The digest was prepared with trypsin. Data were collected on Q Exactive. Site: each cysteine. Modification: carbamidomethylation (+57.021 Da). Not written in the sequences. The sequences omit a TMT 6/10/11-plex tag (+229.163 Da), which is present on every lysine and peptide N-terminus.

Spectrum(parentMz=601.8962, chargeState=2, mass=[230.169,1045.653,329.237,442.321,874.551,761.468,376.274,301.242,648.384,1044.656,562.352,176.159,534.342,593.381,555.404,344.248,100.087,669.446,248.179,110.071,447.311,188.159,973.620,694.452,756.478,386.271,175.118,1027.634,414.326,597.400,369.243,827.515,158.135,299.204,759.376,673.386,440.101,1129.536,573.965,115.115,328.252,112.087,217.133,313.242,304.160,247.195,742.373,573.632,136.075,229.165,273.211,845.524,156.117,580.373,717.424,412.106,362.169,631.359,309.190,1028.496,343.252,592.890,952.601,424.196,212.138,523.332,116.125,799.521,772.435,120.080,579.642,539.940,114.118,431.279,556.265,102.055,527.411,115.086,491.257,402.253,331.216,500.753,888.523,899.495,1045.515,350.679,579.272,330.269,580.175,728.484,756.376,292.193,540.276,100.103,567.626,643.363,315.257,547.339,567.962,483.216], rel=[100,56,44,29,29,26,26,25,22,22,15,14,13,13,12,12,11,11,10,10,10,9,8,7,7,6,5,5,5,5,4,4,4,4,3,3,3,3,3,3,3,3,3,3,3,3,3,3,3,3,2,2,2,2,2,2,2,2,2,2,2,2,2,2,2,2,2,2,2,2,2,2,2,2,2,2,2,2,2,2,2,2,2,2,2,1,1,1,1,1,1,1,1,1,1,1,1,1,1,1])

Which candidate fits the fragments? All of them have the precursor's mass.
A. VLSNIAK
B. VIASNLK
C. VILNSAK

Answer: C

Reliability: confident, 99%
Annotation:
ion	m/z
y1	376.274
y2	447.311
y3	534.342
y4	648.384
y5	761.468
y6	874.551
b1	329.237
b2	442.321
b3	555.404
b4	669.446
b5	756.478
b6	827.515
y4-NH3	631.359
a1	301.242
a2	414.326
a3	527.411
a5	728.484
a6	799.521
precursor-H2O^2	592.890
precursor-NH3^2	593.381
tag ion	230.169